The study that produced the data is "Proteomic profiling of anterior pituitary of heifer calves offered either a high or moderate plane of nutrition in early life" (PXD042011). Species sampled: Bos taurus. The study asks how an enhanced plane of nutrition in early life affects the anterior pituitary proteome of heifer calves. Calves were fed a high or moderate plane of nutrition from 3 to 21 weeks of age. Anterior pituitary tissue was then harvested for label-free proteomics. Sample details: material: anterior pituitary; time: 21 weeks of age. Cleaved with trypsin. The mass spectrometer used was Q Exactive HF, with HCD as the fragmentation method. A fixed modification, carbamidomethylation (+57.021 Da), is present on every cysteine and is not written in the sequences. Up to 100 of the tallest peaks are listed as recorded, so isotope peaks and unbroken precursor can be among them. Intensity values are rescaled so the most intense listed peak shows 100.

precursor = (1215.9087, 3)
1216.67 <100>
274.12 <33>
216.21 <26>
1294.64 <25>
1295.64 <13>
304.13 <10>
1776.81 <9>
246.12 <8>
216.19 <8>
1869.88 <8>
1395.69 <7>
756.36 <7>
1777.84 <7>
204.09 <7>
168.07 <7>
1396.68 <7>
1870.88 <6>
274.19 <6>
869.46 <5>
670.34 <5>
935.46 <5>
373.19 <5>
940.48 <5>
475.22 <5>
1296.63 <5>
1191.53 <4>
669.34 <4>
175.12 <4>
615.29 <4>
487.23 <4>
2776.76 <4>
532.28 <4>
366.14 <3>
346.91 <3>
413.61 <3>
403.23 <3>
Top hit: SWVNQMESQTGEASKLPYDVTPEQALSHEEVR
Certainty: 0.99
Could also be: -
Mods: none; Molecular formula: C156H241N43O56S; Calculated monoisotopic mass: 3644.7053 Da; Mass error: -0.3 ppm; Share of listed intensity explained: 47%; Bonds covered: 16 of 31; From protein: Ras GTPase-activating-like protein IQGAP1 (IQGAP1, A0A3Q1MIB0); Residues: 1097-1128; Protein's organism: Bos taurus; Precursor neutral mass: 3644.704 Da
Fragment matches:
* 175.12 = y1
* 274.19 = y2
* 403.23 = y3
* 532.28 = y4
* 669.34 = y5
* 756.36 = y6
* 869.46 = y7
* 940.48 = y8
* 1294.64 = y11
* 1395.69 = y12
* 1869.88 = y16
* 935.46 = y16(2+)
* 274.12 = b2
* 373.19 = b3
* 487.23 = b4
* 615.29 = b5
* 1191.53 = b10
* 1776.81 = b16
* 246.12 = a2
* 475.22 = internal PYDV
* 1295.64 = y11 13C
* 1870.88 = y16 13C